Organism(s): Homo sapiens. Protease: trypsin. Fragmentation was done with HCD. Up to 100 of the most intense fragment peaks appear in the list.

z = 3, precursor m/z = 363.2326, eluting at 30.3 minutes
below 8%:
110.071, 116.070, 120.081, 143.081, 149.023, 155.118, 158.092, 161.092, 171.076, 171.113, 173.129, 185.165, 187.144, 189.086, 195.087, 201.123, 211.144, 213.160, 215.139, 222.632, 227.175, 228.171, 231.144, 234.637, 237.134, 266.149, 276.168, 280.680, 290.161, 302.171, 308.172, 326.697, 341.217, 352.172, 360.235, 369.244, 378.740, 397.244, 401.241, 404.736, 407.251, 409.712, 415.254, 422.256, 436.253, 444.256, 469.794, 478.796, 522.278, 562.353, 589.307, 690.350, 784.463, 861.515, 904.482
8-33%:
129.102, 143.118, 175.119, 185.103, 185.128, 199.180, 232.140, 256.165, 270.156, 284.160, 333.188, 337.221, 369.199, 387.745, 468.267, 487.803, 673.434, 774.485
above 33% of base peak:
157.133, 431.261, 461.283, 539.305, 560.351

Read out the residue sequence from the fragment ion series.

Neutral mass 1086.676 Da (precursor m/z 363.2326, 3+).

From a start of water plus a proton (19.018), the y ions read from the C-terminal end:
y1 175.119: +156.101 = R
y2 276.168: +101.049 = T
y3 333.188: +57.020 = G
y4 461.283: +128.095 = K
y5 560.351: +99.068 = V
y6 673.434: +113.083 = L/I
y7 774.485: +101.051 = T
y8 861.515: +87.030 = S
Delta mass, final y ion to intact peptide (MH+): 226.17 = tentatively L/I + L/I

Take a proton (1.007) as the start and read the b series from the N-terminus:
b2 227.175: +226.168 = tentatively L/I + L/I
b4 415.254: +188.079 = a gap, perhaps G + M, or S + T

Partial sequence: [226.168]STLVKGTR. L = Leu or Ile.

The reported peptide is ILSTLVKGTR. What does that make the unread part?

Gap 226.168 -> IL (226.168)
Whole peptide: calculated 1086.676 Da, measured 1086.676.

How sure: 99%
Assignments:
y1-NH3: 158.092
ST-CO internal: 161.092
ST-H2O internal: 171.076
LS-CO internal: 173.129
y1: 175.119
LV-CO internal: 185.165
TL-CO internal: 187.144
ST internal: 189.086
a2: 199.180
LS internal: 201.123
LV internal: 213.160
TL internal: 215.139
y4-NH3^2: 222.632
b2: 227.175
VK internal: 228.171
y4^2: 231.144
y2: 276.168
y5^2: 280.680
LST-H2O internal: 284.160
LST internal: 302.171
y3: 333.188
y6^2: 337.221
y7-H2O^2: 378.740
y7^2: 387.745
b4-H2O: 397.244
STLV internal: 401.241
b4: 415.254
y8-H2O^2: 422.256
y8^2: 431.261
y4-NH3: 444.256
y4: 461.283
y9-H2O^2: 478.796
y9^2: 487.803
y5: 560.351
y6: 673.434
y7: 774.485
y8: 861.515
Probably co-isolated: AIAVHGR [z=2] - b2 185.128, y2 232.140, b3 256.165, y3 369.199, y4 468.267, y5 539.305